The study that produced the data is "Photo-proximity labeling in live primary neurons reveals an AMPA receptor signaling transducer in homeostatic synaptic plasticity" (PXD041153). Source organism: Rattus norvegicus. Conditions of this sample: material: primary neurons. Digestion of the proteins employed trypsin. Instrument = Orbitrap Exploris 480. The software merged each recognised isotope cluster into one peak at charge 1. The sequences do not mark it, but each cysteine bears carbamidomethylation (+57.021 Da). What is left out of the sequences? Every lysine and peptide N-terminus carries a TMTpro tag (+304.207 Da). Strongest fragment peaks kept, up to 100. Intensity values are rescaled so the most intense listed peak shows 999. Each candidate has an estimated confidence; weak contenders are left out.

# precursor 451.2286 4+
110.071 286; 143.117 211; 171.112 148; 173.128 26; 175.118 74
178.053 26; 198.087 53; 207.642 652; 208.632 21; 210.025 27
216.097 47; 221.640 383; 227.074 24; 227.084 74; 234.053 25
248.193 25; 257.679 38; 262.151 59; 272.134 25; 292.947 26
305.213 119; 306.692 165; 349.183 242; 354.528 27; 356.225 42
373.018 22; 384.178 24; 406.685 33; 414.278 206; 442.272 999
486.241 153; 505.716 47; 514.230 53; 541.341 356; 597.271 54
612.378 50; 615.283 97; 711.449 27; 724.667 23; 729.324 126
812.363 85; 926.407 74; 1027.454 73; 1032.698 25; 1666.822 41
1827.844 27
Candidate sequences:
1) HVAVTNM(ox)NEHSSR	99%
PTMs: oxidation on M7 | Chemical formula: C67[13C]7H121N23[15N]2O25S | Monoisotopic mass: 1800.8862 Da | Precursor error: -0.5 ppm | Explained intensity: 76% | Order not shown by the fragments: T5-M7
Fragment ions: 442.27 is b1; 221.64 is b1^2; 541.34 is b2; 110.07 is immonium H; 349.18 is y3; 143.12 is internal VA-CO; 414.28 is a1; 306.69 is b3^2; 486.24 is y4; 171.11 is internal VA; 729.32 is y6; 305.21 is cleaved tag; 615.28 is y5; 812.36 is y7-CH4SO; 175.12 is y1; 926.41 is y8-CH4SO; 1027.45 is y9-CH4SO; 262.15 is y2; 597.27 is y5-H2O; 198.09 is internal TN-H2O; 612.38 is b3; 216.10 is internal TN; 356.23 is b4^2; 711.45 is b4